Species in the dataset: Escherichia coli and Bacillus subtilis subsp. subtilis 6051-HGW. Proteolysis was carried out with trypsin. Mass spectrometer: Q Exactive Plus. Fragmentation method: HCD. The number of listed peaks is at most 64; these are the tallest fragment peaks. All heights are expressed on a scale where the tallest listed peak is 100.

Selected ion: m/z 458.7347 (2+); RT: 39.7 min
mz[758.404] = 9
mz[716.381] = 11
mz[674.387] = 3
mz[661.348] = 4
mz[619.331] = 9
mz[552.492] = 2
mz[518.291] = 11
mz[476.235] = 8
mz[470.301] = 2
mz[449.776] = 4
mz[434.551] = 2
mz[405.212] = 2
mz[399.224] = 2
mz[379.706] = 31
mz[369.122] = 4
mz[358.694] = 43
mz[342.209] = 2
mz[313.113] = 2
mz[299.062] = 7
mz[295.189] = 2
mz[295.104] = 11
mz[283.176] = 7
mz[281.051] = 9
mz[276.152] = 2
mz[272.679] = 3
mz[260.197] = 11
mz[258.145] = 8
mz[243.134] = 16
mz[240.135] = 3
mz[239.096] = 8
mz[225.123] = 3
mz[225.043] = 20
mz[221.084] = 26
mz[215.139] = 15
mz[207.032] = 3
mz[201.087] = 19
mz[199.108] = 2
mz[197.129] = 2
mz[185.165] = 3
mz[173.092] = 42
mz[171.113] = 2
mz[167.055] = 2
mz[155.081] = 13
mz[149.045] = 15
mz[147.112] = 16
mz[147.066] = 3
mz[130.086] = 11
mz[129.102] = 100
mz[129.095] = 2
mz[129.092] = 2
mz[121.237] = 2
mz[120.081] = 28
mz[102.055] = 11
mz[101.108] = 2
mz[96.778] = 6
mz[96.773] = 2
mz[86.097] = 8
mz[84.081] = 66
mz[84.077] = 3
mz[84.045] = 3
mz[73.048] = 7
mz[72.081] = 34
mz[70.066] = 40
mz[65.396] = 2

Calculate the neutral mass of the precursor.
915.455 Da, found by subtracting 1.00728 from the m/z and multiplying the difference by 2.

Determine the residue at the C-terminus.
Lysine, i.e. K.

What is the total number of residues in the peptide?
8 residues.

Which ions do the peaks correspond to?
147.11 y1 | 260.20 y2 | 619.33 y5 | 716.38 y6 | 358.69 y6 2+ | 201.09 b2 | 129.10 y1-H2O | 130.09 y1-NH3 | 173.09 a2 | 70.07 imm. P | 84.05 imm. E-H2O | 84.08 imm. K-NH3 | 86.10 imm. L/I | 101.11 imm. K | 102.06 imm. E

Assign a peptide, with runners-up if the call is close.
AEPTEELK
Estimated confidence: firm

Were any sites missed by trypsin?
None were missed.

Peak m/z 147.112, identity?
m/z 147.112 is identified as y1, representing the last residue (K), charge 1+.